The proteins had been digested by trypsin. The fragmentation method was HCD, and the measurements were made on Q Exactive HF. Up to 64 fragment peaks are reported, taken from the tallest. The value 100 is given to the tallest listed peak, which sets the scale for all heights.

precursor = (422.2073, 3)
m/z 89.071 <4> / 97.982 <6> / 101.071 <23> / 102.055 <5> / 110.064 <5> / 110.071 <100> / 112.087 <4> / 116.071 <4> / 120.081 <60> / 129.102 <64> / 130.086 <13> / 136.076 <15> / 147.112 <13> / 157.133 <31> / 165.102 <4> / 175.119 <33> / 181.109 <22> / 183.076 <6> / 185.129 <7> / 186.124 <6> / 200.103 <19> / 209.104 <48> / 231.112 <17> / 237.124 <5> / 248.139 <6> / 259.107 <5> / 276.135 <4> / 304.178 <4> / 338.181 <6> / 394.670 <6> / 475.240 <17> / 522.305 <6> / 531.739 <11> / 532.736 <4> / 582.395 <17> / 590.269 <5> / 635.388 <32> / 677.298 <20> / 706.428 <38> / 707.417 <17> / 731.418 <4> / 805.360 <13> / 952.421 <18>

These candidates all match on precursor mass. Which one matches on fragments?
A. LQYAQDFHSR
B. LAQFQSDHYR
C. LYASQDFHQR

Option B, LAQFQSDHYR. The b and y ion matches total 1 for A, 8 for B and 1 for C.

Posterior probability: 0.99
Assignments:
| m/z | ion |
|---|---|
| 110.071 | immonium H |
| 120.081 | immonium F |
| 175.119 | y1 |
| 157.133 | a2 |
| 101.071 | immonium Q |
| 677.298 | y5 |
| 200.103 | int(AQ) |
| 952.421 | y7 |
| 475.240 | y3 |
| 136.076 | immonium Y |
| 805.360 | y6 |
| 531.739 | y8-H2O(2+) |
| 185.129 | b2 |
| 338.181 | y2 |
| 248.139 | int(QF-CO) |
| 394.670 | y6-NH3(2+) |
| 590.269 | y4 |
| 112.087 | immonium R-NH3 |
| 276.135 | int(QF) |